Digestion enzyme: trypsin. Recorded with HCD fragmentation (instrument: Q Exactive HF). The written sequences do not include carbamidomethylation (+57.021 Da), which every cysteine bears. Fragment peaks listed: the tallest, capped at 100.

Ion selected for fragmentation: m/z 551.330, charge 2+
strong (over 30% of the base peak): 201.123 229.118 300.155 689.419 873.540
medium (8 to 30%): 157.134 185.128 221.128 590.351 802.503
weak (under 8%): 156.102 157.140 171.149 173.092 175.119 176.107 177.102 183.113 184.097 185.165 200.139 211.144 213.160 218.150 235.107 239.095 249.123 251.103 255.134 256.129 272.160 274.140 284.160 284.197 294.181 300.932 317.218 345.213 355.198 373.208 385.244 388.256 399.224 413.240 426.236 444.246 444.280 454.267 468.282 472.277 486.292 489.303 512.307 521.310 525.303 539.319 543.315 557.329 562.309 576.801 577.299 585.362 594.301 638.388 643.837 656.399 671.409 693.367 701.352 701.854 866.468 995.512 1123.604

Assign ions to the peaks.
218.150 y2, 317.218 y3, 388.256 y4, 489.303 y5, 590.351 y6, 689.419 y7, 345.213 y7^2, 802.503 y8, 873.540 y9, 229.118 b2, 300.155 b3, 413.240 b4, 512.307 b5, 200.139 y2-H2O, 472.277 y5-NH3, 671.409 y7-H2O, 201.123 a2, 272.160 a3, 385.244 a4, 157.134 int(IA-CO), 173.092 int(TA), 185.128 int(IA), 185.165 int(IV-CO), 213.160 int(IV), 256.129 int(TTA-H2O), 274.140 int(TTA), 284.197 int(AIV), 373.208 int(VTTA)

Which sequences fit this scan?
{"DIAIVTTAVAK": 0.99}

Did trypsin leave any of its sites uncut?
No.